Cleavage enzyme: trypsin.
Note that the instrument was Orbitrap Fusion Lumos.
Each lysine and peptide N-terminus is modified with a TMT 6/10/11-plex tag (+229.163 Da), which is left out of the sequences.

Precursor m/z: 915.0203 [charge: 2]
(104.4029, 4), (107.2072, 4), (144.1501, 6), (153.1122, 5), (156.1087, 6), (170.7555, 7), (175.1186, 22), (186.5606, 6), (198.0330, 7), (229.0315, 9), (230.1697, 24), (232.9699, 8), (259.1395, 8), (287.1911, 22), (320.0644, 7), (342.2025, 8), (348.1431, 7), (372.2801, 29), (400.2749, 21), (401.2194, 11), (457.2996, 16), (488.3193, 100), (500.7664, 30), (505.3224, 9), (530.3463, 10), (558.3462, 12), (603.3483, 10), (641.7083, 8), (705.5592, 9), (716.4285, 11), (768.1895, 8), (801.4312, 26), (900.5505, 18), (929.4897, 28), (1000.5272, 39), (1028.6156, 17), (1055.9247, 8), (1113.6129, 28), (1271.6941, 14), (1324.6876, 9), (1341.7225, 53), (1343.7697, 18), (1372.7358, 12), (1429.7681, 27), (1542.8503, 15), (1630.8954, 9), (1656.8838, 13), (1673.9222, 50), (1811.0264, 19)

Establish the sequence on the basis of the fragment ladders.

With m/z 915.0203 and charge 2+, the precursor has a neutral mass of 1828.026 Da.

Beginning at water plus a proton (19.018), read the y ions from the C-terminus:
y1 175.1186: +156.1008 = R
y ion 488.3193: +313.2007 = an unassigned stretch
y ion 603.3483: +115.0290 = D
y ion 716.4285: +113.0802 = L/I
y ion 900.5505: +184.1220 = a gap that fits A + L/I (order open)
y ion 1028.6156: +128.0651 = Q
y ion 1271.6941: +243.0785 = a gap that fits D + Q, or E + N (order open)
y ion 1372.7358: +101.0417 = T
y ion 1429.7681: +57.0323 = G
y ion 1542.8503: +113.0822 = L/I
Delta (MH+ - last y): 286.18 = G with the terminal +229.16

b ladder, read from the N-terminal end, beginning with a proton (1.007):
b1 287.1911: +286.1838 = G with the terminal +229.16
b2 400.2749: +113.0838 = L/I
b3 457.2996: +57.0247 = G
b4 558.3462: +101.0466 = T
b6 801.4312: +243.0850 = a gap that fits D + Q, or E + N, or G + W (order open)
b7 929.4897: +128.0585 = Q
b8 1000.5272: +71.0375 = A
b9 1113.6129: +113.0857 = L/I
b11 1341.7225: +228.1096 = a gap that fits D + L/I, or E + V, or M + P (order open)

Sequence with mass gaps: GLGT[243.0850 Da]QALLD[313.2007 Da]R. L stands for leucine or isoleucine, which have the same mass.

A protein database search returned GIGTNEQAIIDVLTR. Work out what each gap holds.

NE weighs 243.086, for the gap of 243.0850.
VLT weighs 313.200, for the gap of 313.2007.
Peptide mass: 1828.026 Da (calculated).

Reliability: 99%
Fragment matches:
y1: 175.1186
intact tag: 230.1697
y2-NH3: 259.1395
b1: 287.1911
int IID: 342.2025
a2: 372.2801
b2: 400.2749
b3: 457.2996
y4: 488.3193
b4: 558.3462
y5: 603.3483
y6: 716.4285
b6: 801.4312
y8: 900.5505
b7: 929.4897
b8: 1000.5272
y9: 1028.6156
b9: 1113.6129
y11: 1271.6941
b11-NH3: 1324.6876
b11: 1341.7225
y12: 1372.7358
y13: 1429.7681
y14: 1542.8503